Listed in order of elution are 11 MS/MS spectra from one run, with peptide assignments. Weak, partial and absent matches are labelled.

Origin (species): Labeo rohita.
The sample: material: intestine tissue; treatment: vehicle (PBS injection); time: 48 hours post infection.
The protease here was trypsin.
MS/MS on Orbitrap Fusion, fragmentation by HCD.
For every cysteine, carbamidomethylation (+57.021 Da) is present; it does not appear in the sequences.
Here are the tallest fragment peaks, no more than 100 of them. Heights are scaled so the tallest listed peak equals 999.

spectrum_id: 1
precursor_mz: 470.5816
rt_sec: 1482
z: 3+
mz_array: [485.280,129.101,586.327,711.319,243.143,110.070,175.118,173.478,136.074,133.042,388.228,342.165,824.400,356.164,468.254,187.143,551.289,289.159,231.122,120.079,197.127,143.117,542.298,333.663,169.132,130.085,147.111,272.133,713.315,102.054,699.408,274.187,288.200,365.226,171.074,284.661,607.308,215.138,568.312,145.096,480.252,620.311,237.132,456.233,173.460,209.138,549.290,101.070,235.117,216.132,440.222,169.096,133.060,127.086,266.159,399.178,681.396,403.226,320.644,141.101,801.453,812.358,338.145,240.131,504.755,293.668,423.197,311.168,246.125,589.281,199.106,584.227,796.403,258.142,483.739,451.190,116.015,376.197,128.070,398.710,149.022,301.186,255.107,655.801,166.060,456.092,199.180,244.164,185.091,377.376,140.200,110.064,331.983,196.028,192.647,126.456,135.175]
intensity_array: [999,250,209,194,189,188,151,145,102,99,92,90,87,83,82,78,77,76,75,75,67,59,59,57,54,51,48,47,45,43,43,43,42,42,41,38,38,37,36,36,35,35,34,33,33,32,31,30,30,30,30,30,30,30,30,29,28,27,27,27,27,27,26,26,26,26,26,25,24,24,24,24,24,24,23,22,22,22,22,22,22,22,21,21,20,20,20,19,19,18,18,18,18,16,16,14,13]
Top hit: KHVDACLTPVNR
Probability: 0.99
Close rivals: none
Fragment annotation: y1 175.118, y2 289.159, y3 388.228, y4 485.280, y4++ 243.143, y5 586.327, y5++ 293.668, y6 699.408, b2 266.159, b3 365.226, b4 480.252, b5 551.289, b6 711.319, b6++ 356.164, b7 824.400, y2-NH3 272.133, y4-NH3 468.254, y5-H2O 568.312, y5-H2O++ 284.661, y6-H2O 681.396, a7 796.403, int. PV-CO 169.132, int. LT-CO 187.143, int. PV 197.127, int. TP 199.106, int. HV-CO 209.138, int. LT 215.138, int. HV 237.132, int. PVN 311.168, int. HVDA 423.197, H immonium 110.070, C(cam) immonium 133.042

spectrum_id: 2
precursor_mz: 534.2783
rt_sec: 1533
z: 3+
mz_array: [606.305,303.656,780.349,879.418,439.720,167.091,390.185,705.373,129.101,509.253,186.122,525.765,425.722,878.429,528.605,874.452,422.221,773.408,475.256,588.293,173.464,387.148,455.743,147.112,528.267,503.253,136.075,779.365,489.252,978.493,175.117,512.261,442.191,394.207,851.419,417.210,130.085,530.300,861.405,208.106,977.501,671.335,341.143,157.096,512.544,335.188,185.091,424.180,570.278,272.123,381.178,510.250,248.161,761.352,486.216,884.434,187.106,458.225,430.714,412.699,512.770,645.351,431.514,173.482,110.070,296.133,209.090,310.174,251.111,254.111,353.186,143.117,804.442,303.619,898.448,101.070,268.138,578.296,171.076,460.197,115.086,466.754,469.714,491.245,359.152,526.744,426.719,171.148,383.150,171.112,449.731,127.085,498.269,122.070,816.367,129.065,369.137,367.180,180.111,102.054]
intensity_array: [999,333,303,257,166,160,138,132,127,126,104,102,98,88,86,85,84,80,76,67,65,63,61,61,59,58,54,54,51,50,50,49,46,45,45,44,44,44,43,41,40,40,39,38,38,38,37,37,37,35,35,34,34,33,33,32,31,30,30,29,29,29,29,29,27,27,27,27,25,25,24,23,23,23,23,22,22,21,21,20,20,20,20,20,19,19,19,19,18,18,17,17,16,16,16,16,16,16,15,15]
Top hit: QPGKPSSDVVPSSSTK
Probability: 0.99
Close rivals: none
Fragment annotation: y1 147.112, y2 248.161, y3 335.188, y4 422.221, y5 509.253, y6 606.305, y6++ 303.656, y7 705.373, y7++ 353.186, y8 804.442, y1-H2O 129.101, y1-NH3 130.085, y5-H2O 491.245, y6-H2O 588.293, b2-H2O 208.106, b2-NH3 209.090, b4-NH3 394.207, b6-NH3 578.296, b8-H2O 779.365, b8-NH3 780.349, b8-H2O++ 390.185, b9-H2O 878.429, b9-NH3 879.418, b9-H2O++ 439.720, b10-H2O 977.501, b10-NH3 978.493, b10-H2O++ 489.252, a1 101.070, parent-H2O+++ 528.267, int. PS-CO 157.096, int. PS 185.091, int. GK 186.122, int. PSS-H2O 254.111, int. PSS 272.123, int. PSSS 359.152, int. PSSD 387.148, int. PSSDV 486.216, parent-H2O+++ M+1 528.605

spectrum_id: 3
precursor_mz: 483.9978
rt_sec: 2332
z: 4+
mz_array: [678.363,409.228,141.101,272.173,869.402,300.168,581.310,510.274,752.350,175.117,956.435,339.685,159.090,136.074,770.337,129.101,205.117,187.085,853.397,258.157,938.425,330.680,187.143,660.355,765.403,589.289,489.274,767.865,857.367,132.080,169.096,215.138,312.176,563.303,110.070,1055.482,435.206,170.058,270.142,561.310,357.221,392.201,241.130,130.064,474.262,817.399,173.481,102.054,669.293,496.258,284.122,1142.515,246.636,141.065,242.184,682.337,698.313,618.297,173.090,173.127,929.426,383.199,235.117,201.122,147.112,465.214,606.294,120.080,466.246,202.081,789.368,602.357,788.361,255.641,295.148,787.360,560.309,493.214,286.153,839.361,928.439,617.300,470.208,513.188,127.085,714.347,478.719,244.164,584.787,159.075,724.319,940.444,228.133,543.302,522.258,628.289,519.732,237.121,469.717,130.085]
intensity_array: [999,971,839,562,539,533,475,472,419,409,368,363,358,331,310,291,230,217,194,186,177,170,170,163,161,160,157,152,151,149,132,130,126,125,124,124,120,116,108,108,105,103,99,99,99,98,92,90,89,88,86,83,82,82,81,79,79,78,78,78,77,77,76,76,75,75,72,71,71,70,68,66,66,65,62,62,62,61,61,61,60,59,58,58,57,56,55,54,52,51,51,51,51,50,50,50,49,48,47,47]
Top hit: LWVTRPEGNDSPATPHR
Probability: 0.99
Close rivals: none
Fragment annotation: y1 175.117, y2 312.176, y3 409.228, y3++ 205.117, y4 510.274, y4++ 255.641, y5 581.310, y6 678.363, y6++ 339.685, y7++ 383.199, y14++ 767.865, y15++ 817.399, b2 300.168, b10++ 584.787, y2-NH3 295.148, y3-NH3 392.201, y4-H2O++ 246.636, y5-H2O 563.303, y6-H2O 660.355, y6-H2O++ 330.680, a2 272.173, int. PA-CO 141.101, int. PA 169.096, int. AT 173.090, int. VT-CO 173.127, int. VT 201.122, int. PH 235.117, int. WV-CO 258.157, int. PAT 270.142, int. PEG 284.122, int. WV 286.153, int. VTR 357.221, int. PEGND 513.188, int. WVTR 543.302, E immonium 102.054, H immonium 110.070, W immonium 159.090

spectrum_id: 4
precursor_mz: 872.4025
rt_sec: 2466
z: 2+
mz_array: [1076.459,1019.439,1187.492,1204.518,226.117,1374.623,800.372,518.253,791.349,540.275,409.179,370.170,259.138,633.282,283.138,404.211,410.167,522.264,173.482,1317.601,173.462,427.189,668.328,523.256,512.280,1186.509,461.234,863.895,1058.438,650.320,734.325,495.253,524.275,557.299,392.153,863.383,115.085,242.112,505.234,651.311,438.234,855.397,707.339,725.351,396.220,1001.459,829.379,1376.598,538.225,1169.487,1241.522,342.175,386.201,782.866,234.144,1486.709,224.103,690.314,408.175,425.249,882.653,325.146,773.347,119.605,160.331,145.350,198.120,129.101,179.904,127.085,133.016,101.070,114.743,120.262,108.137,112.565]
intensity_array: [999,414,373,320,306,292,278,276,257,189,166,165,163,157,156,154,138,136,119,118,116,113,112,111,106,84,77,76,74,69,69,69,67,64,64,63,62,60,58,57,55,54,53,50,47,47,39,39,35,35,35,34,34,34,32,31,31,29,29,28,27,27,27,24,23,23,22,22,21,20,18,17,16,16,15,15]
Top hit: SGPQGLQGPMGTDGGP(ox)GSK
Probability: 0.99
Close rivals: none
Fragment annotation: y2 234.144, y4 404.211, y5 461.234, y6 518.253, y7 633.282, y8 734.325, y9 791.349, y11 1019.439, y12 1076.459, y13 1204.518, y14 1317.601, y15 1374.623, y17++ 800.372, b3 242.112, b4 370.170, b5 427.189, b6 540.275, b7 668.328, b8 725.351, y1-H2O 129.101, y4-H2O 386.201, y13-H2O 1186.509, y13-NH3 1187.492, b3-H2O 224.103, b5-H2O 409.179, b5-NH3 410.167, b6-H2O 522.264, b7-H2O 650.320, b7-NH3 651.311, b8-H2O 707.339, a4 342.175, a6 512.280, parent-H2O++ 863.383, int. PQ-CO 198.120, int. PQ 226.117, int. GPQ 283.138, int. PQGL 396.220, int. PQGLQ 524.275, Q immonium 101.070

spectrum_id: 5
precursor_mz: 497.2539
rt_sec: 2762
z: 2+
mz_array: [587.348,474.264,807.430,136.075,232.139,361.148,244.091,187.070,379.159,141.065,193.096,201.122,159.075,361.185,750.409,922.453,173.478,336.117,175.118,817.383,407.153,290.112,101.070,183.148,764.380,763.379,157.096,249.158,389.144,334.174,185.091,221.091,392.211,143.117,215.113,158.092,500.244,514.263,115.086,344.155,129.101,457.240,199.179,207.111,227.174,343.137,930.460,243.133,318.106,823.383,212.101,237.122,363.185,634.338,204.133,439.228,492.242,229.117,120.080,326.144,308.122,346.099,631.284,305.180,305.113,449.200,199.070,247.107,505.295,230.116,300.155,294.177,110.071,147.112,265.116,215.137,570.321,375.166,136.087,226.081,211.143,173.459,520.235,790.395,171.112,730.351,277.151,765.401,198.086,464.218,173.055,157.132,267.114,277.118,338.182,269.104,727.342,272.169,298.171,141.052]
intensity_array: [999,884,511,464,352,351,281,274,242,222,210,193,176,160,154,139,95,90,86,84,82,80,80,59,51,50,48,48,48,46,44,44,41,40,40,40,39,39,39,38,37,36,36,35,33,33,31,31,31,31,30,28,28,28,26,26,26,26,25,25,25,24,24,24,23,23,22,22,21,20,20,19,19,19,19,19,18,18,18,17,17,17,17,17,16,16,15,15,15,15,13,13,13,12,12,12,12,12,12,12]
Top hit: ADGYILEGR
Probability: 0.99
Close rivals: none
Fragment annotation: y1 175.118, y2 232.139, y4 474.264, y5 587.348, y5++ 294.177, y6 750.409, y7 807.430, y8 922.453, b2 187.070, b3 244.091, b4 407.153, b5 520.235, y1-NH3 158.092, y2-NH3 215.113, y3-NH3 344.155, y4-NH3 457.240, y5-NH3 570.321, b3-H2O 226.081, b4-H2O 389.144, a2 159.075, a4 379.159, a5 492.242, int. DG 173.055, int. GY-CO 193.096, int. IL-CO 199.179, int. LE-CO 215.137, int. GY 221.091, int. IL 227.174, int. LE 243.133, int. YI-CO 249.158, int. YI 277.151, int. LEG 300.155, int. GYI 334.174, int. DGY 336.117, int. DGYI 449.200, Y immonium 136.075

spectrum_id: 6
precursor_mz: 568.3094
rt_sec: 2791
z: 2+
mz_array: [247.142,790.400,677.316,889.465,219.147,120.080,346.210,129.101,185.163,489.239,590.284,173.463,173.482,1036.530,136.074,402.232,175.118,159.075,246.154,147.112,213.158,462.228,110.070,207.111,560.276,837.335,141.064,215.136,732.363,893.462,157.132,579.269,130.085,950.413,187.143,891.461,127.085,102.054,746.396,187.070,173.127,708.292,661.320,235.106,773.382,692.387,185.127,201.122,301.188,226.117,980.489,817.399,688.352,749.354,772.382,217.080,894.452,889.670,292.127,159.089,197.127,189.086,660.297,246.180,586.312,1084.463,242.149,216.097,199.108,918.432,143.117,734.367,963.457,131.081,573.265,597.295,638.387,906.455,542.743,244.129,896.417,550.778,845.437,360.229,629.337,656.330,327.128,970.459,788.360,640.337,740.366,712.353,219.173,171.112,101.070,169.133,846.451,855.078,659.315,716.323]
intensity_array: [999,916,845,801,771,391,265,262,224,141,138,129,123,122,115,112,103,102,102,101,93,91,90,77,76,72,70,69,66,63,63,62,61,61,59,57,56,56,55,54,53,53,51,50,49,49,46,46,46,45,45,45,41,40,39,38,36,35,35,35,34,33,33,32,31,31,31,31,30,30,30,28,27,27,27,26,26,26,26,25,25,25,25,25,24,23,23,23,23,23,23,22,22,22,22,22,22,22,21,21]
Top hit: VFVISQSEAR
Probability: 0.99
Close rivals: none
Fragment annotation: y1 175.118, y2 246.154, y4 462.228, y5 590.284, y6 677.316, y7 790.400, y8 889.465, y9 1036.530, b2 247.142, b3 346.210, y7-H2O 772.382, a2 219.147, int. IS-CO 173.127, int. VI-CO 185.163, int. SE-CO 189.086, int. IS 201.122, int. VI 213.158, int. SQ 216.097, int. SE 217.080, Q immonium 101.070, E immonium 102.054, F immonium 120.080

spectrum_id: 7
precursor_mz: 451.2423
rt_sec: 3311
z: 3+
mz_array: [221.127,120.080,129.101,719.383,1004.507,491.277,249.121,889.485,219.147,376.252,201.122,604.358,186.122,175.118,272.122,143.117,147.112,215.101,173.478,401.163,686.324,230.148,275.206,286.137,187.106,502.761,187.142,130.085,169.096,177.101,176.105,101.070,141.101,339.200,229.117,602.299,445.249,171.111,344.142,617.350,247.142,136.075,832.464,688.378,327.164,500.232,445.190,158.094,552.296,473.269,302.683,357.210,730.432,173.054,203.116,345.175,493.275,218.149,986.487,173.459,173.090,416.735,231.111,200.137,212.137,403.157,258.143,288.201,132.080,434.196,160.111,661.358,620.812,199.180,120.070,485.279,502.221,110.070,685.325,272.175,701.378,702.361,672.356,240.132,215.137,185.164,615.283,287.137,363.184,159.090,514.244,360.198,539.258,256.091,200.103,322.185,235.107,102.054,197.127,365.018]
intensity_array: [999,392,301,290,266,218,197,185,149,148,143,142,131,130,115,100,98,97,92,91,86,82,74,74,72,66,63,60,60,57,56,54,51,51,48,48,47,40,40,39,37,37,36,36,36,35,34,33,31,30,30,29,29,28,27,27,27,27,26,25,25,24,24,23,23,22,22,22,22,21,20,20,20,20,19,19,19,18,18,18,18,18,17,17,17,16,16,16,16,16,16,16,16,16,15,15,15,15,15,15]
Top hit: TFVDGLDIDTKK
Probability: 0.99
Close rivals: none
Fragment annotation: y1 147.112, y2 275.206, y3 376.252, y4 491.277, y5 604.358, y5++ 302.683, y6 719.383, y6++ 360.198, y7 832.464, y7++ 416.735, y8 889.485, y8++ 445.249, y9 1004.507, y9++ 502.761, y10++ 552.296, b2 249.121, y1-H2O 129.101, y1-NH3 130.085, y4-H2O 473.269, y6-H2O 701.378, y6-NH3 702.361, y9-H2O 986.487, b2-H2O 231.111, b5-H2O 502.221, a2 221.127, int. GL-CO 143.117, int. GL 171.111, int. DG 173.054, int. VD-CO 187.106, int. LD-CO 201.122, int. TK-H2O 212.137, int. VD 215.101, int. FV-CO 219.147, int. LD 229.117, int. TK 230.148, int. FV 247.142, int. VDG 272.122, int. DGL 286.137, int. DTK-H2O 327.164, int. DID 344.142, int. DTK 345.175, int. DGLD 401.163, int. DIDT 445.190, F immonium 120.080

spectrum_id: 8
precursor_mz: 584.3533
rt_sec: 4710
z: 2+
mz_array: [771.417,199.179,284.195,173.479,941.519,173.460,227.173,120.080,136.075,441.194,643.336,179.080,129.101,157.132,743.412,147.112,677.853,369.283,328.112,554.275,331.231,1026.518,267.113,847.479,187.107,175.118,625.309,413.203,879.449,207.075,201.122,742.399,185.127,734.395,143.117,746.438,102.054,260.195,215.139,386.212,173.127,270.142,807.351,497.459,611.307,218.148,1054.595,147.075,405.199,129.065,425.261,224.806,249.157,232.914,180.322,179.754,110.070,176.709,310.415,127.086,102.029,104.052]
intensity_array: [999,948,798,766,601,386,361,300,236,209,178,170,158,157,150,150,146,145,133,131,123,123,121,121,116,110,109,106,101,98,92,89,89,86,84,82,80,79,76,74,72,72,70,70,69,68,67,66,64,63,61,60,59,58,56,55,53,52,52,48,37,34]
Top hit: IIGIPDDIIAK
Probability: 0.99
Close rivals: none
Fragment annotation: y1 147.112, y2 218.148, y3 331.231, y7 771.417, y7++ 386.212, y9 941.519, y10 1054.595, b2 227.173, b3 284.195, y1-H2O 129.101, y2-NH3 201.122, a2 199.179, int. IA-CO 157.132, int. IA 185.127, int. PDD 328.112, int. IPDD 441.194, int. PDDII 554.275, int. PDDIIA 625.309

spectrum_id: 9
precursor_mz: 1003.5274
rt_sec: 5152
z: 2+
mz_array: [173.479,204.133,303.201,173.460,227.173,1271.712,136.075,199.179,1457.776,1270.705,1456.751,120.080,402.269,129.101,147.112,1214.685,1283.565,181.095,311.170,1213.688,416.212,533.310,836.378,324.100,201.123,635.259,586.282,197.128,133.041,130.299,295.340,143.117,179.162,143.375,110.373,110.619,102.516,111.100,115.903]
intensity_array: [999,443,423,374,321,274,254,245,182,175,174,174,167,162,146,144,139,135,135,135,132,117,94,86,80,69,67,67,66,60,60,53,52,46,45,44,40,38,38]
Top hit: LLYCGEGPIQQTLMVVGK
Probability: 0.90
Close rivals: none
Fragment annotation: y1 147.112, y2 204.133, y3 303.201, y4 402.269, y5 533.310, y11 1213.688, y12 1270.705, b2 227.173, y1-H2O 129.101, a2 199.179, C(cam) immonium 133.041, Y immonium 136.075, y11 M+1 1214.685, y12 M+1 1271.712

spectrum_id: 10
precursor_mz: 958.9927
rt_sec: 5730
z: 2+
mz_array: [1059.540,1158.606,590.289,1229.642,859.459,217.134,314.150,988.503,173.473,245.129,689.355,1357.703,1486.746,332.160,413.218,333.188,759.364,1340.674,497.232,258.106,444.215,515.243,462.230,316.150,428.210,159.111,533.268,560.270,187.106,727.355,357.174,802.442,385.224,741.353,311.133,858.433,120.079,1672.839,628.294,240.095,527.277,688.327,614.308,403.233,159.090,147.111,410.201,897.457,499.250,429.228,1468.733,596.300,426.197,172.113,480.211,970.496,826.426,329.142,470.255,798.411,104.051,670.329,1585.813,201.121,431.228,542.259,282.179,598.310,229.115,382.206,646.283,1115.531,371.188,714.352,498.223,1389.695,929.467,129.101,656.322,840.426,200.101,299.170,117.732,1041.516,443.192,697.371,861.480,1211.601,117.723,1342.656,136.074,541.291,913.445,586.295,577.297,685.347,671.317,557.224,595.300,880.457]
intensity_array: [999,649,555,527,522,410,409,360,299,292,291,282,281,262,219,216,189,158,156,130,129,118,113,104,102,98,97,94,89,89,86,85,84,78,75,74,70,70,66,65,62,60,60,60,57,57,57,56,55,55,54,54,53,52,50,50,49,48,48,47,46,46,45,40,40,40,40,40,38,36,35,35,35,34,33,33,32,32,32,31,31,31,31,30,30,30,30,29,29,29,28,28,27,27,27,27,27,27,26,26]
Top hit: MLSVEQAVAEGLVGAEWK
Probability: 0.99
Close rivals: none
Fragment annotation: y1 147.111, y2 333.188, y3 462.230, y4 533.268, y5 590.289, y6 689.355, y7 802.442, y8 859.459, y9 988.503, y10 1059.540, y11 1158.606, y12 1229.642, y13 1357.703, y14 1486.746, y15 1585.813, y16 1672.839, b2 245.129, b3 332.160, b4 431.228, b5 560.270, b6 688.327, b7 759.364, b8 858.433, b9 929.467, b11 1115.531, y1-H2O 129.101, y9-H2O 970.496, y13-NH3 1340.674, y14-H2O 1468.733, b3-H2O 314.150, b4-H2O 413.218, b5-H2O 542.259, b7-H2O 741.353, b8-H2O 840.426, a2 217.134, a4 403.233, int. SV-CO 159.111, int. SV 187.106, int. QA 200.101, int. LS 201.121, int. VE 229.115, int. EQ-H2O 240.095, int. EQ 258.106, int. QAV 299.170, int. EQA-H2O 311.133, int. SVE 316.150, int. EQA 329.142, int. VEQ 357.174, int. AVAE 371.188, int. VEQA 428.210, int. LSVE 429.228, M immonium 104.051, W immonium 159.090

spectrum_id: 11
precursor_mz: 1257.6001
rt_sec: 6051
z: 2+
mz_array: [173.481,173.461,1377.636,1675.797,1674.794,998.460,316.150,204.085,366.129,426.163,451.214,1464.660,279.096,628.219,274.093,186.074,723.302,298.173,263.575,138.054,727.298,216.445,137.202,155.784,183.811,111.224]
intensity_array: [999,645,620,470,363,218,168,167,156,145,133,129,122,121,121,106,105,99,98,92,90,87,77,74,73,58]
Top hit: LSDYFDVPLSPPANPFEAMFEK
Probability: 0.60
Close rivals: none of these - 0.40
Fragment annotation: y8 998.460, y12 1377.636, y13 1464.660, y15 1674.794, b3 316.150, b6-H2O 723.302, int. PLS 298.173, int. DYF 426.163, y15 M+1 1675.797